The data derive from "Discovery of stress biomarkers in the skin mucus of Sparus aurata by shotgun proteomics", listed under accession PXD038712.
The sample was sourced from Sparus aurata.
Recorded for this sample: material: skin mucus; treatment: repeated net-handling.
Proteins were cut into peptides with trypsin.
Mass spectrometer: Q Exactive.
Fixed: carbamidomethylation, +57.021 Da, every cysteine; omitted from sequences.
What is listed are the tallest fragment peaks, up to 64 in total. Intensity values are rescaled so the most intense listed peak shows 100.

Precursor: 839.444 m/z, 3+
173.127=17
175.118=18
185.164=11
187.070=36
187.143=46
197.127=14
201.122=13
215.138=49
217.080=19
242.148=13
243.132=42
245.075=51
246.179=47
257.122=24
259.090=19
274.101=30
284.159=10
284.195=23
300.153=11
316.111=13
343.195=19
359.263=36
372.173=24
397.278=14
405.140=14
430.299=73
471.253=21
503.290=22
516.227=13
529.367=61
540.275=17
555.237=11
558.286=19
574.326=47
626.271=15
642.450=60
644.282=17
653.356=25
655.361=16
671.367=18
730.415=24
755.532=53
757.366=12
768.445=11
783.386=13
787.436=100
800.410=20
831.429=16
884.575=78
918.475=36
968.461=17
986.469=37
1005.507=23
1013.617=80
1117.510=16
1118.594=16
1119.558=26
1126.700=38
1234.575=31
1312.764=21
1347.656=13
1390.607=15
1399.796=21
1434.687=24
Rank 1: TLQQSIEGEMSGELEELLVAIVK
ID confidence: confident
Molecular formula: C109H186N26O39S; Monoisotopic mass: 2515.3091 Da; Source protein: Annexin (ANXA3, A0A671XI51); Protein positions: 269-291; Organism: Sparus aurata
Peaks accounted for:
int(SI-CO) 173.127
int(EG) 187.070
a2 187.143
b2-H2O 197.127
int(SI) 201.122
b2 215.138
int(LQ) 242.148
int(IE) 243.132
y2 246.179
int(QQ) 257.122
int(EE) 259.090
int(SGE) 274.101
int(LVA) 284.195
int(IEG) 300.153
int(EGE) 316.111
b3 343.195
y3 359.263
int(ELE) 372.173
int(LLVA) 397.278
int(GEMS) 405.140
y4 430.299
b4 471.253
y5 529.367
b5-H2O 540.275
b5 558.286
y6 642.450
b6-H2O 653.356
b6 671.367
y7 755.532
b7-NH3 783.386
b7 800.410
y8 884.575
b9-H2O 968.461
b9 986.469
y9 1013.617
b10 1117.510
y10 1126.700
y12 1312.764
b13 1390.607
y13 1399.796
Further peaks fit a co-eluting peptide: DELGASAILTISLDNSMGGVATQVR, charge 3, m/z 840.10; its peaks: y1 175.118, b2 245.075, y4 503.290, y5 574.326, b7 644.282, y7 730.415, b8 757.366, y8 787.436, y9 918.475, y10 1005.507, y12 1234.575, y13 1347.656, y14 1434.687